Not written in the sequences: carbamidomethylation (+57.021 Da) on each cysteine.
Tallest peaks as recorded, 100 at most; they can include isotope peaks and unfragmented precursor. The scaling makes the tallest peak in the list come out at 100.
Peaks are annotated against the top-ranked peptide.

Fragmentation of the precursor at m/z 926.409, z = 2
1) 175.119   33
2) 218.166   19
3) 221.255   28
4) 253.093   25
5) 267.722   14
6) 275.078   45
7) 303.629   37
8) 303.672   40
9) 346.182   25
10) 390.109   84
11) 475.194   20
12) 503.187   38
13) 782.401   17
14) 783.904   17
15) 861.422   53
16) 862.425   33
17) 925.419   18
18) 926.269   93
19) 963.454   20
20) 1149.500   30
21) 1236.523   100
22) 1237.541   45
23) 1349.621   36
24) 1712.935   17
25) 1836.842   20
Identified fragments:
- 175.119: y1
- 275.078: b2
- 390.109: b3
- 475.194: a4
- 503.187: b4
- 963.454: y8
- 1149.500: y10
- 1236.523: y11
- 1349.621: y12
Potential peptides: {"NCDLISGEQSSEQTQR": "90%"}
Theoretical neutral mass: 1850.8065 Da
Backbone bonds with an ion: 7 of 15
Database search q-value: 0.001
From protein: Zinc finger protein 770 (ZNF770, Q6IQ21)

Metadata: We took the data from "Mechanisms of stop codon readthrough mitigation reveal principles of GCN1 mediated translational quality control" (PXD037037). The study covers Caenorhabditis elegans and Homo sapiens. The protease used was trypsin. Fragmentation by HCD; spectra measured on Q Exactive HF.